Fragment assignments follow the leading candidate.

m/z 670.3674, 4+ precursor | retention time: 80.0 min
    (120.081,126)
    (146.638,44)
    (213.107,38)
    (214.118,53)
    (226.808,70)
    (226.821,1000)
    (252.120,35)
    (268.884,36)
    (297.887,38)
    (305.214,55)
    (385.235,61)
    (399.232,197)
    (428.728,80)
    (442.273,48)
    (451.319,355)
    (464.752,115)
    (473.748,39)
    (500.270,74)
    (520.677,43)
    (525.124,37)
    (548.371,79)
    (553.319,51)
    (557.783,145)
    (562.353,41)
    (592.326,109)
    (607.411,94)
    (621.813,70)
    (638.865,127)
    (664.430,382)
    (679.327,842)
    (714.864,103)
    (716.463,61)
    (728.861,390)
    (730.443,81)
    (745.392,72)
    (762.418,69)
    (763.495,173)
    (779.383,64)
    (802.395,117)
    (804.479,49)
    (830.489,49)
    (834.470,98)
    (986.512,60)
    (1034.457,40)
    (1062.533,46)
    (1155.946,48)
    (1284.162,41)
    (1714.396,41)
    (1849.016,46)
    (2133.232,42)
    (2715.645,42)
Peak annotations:
* 451.319 = y1 +K[TMTpro]
* 607.411 = y3 +GV
* 664.430 = y4 +G
* 763.495 = y5 +V
* 442.273 = b1 +[TMTpro]-H
* 399.232 = b5++
* 464.752 = b6++ +M
* 500.270 = b7++ +A
* 557.783 = b8++ +D
* 621.813 = b9++ +Q
* 679.327 = b10++ +D
* 728.861 = b11++ +V
* 802.395 = b12++ +F
* 214.118 = int VN
* 120.081 = immonium F
* 305.214 = whole tag
Matches:
  [TMTpro]-HGGLQMADQDVFVNVVGGVK[TMTpro] | 0.99
Chemical formula: C106[13C]14H194N28[15N]4O34S | Cleavages seen: 13 of 19 | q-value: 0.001 | Observed mass: 2677.440 Da | Order not shown by the fragments: G2-Q5, V13-V15, G18-V19

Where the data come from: The digestion used trypsin. Instrument: Orbitrap Fusion Lumos.